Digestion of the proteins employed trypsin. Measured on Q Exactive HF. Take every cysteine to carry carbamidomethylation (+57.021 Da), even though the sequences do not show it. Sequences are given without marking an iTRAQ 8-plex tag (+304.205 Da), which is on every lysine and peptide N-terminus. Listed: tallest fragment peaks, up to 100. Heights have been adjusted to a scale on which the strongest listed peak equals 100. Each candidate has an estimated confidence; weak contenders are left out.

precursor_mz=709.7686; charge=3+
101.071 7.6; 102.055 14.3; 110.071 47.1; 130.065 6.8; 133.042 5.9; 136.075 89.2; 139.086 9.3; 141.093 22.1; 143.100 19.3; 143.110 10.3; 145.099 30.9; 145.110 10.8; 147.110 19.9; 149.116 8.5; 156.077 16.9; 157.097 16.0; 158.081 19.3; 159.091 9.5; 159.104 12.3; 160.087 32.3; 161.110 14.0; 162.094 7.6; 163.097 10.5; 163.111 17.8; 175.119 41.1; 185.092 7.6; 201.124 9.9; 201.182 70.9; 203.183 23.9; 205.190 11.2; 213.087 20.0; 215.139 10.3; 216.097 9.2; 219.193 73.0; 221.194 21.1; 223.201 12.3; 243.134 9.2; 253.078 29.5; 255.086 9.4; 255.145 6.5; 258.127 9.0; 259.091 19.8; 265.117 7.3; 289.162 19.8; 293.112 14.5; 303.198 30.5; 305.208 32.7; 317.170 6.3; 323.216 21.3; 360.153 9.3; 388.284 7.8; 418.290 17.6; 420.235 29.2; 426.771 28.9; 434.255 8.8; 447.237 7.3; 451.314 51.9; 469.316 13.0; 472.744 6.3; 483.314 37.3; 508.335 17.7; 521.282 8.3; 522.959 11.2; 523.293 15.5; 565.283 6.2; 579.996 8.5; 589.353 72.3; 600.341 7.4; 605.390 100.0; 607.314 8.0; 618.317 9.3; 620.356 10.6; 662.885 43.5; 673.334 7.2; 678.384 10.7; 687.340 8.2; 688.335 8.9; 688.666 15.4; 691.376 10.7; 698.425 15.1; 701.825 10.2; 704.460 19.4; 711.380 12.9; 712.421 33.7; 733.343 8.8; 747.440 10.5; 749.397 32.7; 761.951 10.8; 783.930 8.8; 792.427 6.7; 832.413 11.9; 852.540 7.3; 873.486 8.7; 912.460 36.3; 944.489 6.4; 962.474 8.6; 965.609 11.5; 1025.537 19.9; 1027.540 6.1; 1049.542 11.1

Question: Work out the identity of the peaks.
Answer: 451.314: y1; 508.335: y2; 605.390: y3; 303.198: y3^2; 704.460: y4; 420.235: b1; 852.540: b2; 426.771: b2^2; 965.609: b3; 483.314: b3^2; 589.353: b5^2; 662.885: b6^2; 712.421: b7^2; 761.951: b8^2; 360.153: PDF internal

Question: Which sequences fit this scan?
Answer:
#1 DKIPDFVVPGK	99%

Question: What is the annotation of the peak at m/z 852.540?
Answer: The peak at m/z 852.540 belongs to b2, i.e. the first 2 residues (DK), charge 1+.

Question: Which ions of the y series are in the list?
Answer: y1, y2, y3 and y4.

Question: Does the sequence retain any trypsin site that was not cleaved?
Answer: 1, C-terminal to K2.